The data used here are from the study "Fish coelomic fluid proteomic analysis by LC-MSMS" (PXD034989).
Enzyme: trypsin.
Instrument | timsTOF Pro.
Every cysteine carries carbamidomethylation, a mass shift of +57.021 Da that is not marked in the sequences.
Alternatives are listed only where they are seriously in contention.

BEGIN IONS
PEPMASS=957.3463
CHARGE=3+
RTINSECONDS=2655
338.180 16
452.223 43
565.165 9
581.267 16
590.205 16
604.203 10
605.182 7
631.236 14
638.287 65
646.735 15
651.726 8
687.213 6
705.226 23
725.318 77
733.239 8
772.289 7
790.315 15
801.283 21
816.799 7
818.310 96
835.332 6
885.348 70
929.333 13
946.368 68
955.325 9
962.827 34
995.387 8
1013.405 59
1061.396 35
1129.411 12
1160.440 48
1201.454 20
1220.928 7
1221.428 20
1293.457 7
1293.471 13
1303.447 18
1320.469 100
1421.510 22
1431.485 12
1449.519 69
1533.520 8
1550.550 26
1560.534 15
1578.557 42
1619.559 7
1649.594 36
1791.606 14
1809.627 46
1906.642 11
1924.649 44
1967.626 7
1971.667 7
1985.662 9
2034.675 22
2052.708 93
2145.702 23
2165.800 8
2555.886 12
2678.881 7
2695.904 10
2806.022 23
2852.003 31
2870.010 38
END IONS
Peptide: WENCDIQDCAEECM[+15.9949]QCSGENYR
Match confidence: near certain
Modified residues: oxidation on M14 | Elemental formula: C111H164N34O46S5 | Calculated monoisotopic mass: 2869.0143 Da | Precursor mass error: +1.0 ppm | Explained intensity: 82% | Bonds covered: 19 of 21 | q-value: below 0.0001 | Neutral mass: 2869.017 Da
Interpreted peaks: 1320.469 y10, 818.310 b6, 2052.708 y16, 725.318 y6, 885.348 y7, 1449.519 y11, 946.368 b7, 638.287 y5, 1013.405 y8, 1160.440 y9, 1809.627 y14, 1924.649 y15, 452.223 y3, 1578.557 y12, 2870.010 precursor, 1649.594 y13, 1061.396 b8, 962.827 y15++, 1550.550 b12, 2145.702 b16, 705.226 b5, 1421.510 b11, 801.283 b6-NH3, 1221.428 b9, 1303.447 y10-NH3, 338.180 y2, 590.205 b4, 581.267 y4, 1560.534 y12-H2O, 790.315 a6, 1791.606 y14-H2O, 1906.642 y15-H2O, 2695.904 b21, 1985.662 b15, 1533.520 b12-NH3, 2165.800 y17, 2678.881 b21-NH3, 1220.928 y19++, 687.213 b5-H2O